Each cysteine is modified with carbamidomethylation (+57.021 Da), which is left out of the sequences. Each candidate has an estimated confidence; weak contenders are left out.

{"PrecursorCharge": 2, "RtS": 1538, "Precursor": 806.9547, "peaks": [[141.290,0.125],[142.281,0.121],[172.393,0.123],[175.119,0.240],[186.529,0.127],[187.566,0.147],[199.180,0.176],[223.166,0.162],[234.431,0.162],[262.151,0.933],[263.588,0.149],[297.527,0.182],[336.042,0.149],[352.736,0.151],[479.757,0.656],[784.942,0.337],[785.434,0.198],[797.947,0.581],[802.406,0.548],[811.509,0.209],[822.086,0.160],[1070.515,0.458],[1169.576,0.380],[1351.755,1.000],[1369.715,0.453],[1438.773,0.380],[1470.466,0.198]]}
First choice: LISIVERPVTNESR [high, 90%]
Formula: C69H121N21O23
Theoretical neutral mass: 1611.8944 Da
Precursor mass error: +0.3 ppm
Explained intensity: 71%
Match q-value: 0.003
Protein match: Putative GTPase (FEAC_06530, A0A0D8FX37)
Protein positions: 23-36
Residues whose order the peaks leave open: L1-E6, P8-E12
Peak annotations:
  1351.76 b12
  262.15 y2
  479.76 y8²⁺
  797.95 prec-H2O²⁺
  802.41 y7
  1070.52 y9-NH3
  1369.72 y12-NH3
  1169.58 y10-NH3
  1438.77 b13
  175.12 y1
  811.51 b7
  199.18 a2

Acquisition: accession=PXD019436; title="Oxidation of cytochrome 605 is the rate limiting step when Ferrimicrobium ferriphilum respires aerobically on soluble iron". The sample was taken from Ferrimicrobium acidiphilum DSM 19497. Conditions of this sample: strain: DSM 19497; material: cells. Peptides were generated by digestion with trypsin. Instrument: Orbitrap Fusion; fragmentation: HCD.